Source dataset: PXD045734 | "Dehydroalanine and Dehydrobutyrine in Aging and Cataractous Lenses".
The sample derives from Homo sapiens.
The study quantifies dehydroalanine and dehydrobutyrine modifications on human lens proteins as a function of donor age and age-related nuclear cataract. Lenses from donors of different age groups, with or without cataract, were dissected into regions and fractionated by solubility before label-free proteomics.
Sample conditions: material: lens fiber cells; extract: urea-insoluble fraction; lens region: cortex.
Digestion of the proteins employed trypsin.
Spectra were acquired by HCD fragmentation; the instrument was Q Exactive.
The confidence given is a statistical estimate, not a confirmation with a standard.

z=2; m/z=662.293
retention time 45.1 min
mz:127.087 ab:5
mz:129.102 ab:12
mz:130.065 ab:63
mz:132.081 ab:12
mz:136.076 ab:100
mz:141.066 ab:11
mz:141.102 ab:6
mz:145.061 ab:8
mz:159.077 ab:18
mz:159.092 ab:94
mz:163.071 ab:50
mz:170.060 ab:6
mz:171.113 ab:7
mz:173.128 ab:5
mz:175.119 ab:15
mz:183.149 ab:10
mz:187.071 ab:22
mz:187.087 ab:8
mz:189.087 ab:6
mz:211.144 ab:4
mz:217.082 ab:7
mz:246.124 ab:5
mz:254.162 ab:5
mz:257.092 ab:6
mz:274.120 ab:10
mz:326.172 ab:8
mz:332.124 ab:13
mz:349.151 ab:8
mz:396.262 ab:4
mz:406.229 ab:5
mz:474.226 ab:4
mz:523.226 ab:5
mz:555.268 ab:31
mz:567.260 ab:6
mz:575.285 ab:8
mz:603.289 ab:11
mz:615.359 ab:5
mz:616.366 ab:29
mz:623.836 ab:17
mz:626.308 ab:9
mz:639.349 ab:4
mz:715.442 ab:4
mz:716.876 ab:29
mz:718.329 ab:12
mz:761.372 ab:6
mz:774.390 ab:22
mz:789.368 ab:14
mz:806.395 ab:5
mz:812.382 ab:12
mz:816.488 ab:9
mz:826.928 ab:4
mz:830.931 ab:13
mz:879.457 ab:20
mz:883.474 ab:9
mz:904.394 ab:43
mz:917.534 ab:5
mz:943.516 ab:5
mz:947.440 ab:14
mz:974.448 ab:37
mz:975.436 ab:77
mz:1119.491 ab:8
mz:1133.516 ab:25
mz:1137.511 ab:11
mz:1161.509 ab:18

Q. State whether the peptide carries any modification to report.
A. No modifications to list.

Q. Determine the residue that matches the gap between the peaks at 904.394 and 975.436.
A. Measured gap 71.042 versus residue mass 71.037: a match to alanine (A).

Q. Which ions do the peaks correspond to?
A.
136.076 imm Y
145.061 y2-H2O
159.077 a2
159.092 imm W
163.071 y2
187.071 b2
246.124 internal-WS-CO
254.162 internal-PR
274.120 internal-WS
332.124 b3-H2O
349.151 y3
555.268 internal-PRWD
603.289 b5
626.308 internal-PRWDA
761.372 a6
789.368 b6
812.382 internal-PRWDAW
904.394 b7
947.440 a8
974.448 y8
975.436 b8
1119.491 y9-H2O
1133.516 a9
1137.511 y9
1161.509 b9

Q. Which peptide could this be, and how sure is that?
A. GEYPRWDAWSG 99%

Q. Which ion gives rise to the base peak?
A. It is imm Y at m/z 136.076: the immonium ion of tyrosine.

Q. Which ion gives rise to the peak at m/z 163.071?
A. m/z: 163.071 | Ion: y2 | Description: the last 2 residues (SG), charge 1+